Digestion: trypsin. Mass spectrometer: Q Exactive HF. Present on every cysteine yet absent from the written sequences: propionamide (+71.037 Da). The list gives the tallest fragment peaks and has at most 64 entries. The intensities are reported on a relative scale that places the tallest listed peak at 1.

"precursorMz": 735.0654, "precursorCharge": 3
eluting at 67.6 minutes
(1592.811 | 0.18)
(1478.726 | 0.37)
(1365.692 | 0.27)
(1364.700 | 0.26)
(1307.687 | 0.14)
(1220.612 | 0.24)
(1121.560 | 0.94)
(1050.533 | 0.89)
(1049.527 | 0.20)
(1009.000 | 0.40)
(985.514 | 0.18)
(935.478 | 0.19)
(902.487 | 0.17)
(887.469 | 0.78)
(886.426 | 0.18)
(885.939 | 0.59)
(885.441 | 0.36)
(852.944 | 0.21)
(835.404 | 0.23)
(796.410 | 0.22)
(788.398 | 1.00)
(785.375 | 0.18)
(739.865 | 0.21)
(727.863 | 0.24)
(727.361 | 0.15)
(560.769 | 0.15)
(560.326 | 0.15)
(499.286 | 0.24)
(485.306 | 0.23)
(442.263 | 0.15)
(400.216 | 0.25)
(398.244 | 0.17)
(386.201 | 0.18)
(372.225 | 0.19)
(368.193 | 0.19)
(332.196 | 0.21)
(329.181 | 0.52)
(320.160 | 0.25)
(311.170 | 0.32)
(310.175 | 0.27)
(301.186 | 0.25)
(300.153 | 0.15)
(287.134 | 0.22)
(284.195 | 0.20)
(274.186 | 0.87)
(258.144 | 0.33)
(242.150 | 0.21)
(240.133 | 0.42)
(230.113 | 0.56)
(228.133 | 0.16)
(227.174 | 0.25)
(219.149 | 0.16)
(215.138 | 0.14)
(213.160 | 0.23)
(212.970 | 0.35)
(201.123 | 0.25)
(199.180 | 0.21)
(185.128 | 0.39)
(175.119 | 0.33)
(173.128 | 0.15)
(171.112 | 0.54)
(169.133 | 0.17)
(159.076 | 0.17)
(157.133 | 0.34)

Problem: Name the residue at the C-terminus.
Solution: Lysine (K)

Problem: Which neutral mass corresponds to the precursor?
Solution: 2202.174 Da, found by subtracting 1.00728 from the m/z and multiplying the difference by 3.

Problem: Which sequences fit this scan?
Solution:
1) GISAAVIINGSVAYVGGNLHYK (99%)

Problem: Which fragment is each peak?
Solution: 788.398 y7, 1121.560 y10, 1050.533 y9, 887.469 y8, 230.113 internal-SAA, 171.112 b2, 329.181 b4, 240.133 b3-H2O, 1478.726 y14, 258.144 b3, 311.170 b4-H2O, 310.175 y2, 1365.692 y13 iso1, 1364.700 y13, 400.216 b5, 320.160 internal-YVG, 227.174 internal-II, 301.186 a4, 201.123 internal-IS, 499.286 b6, 213.160 internal-VI, 796.410 y15++, 852.944 y16++, 199.180 internal-II-CO, 242.150 internal-AAV, 739.865 y14++, 284.195 internal-AVI, 372.225 a5, 159.076 internal-SA, 902.487 y17++, 228.133 internal-IN, 560.326 y4, 173.128 internal-IS-CO, 1307.687 y12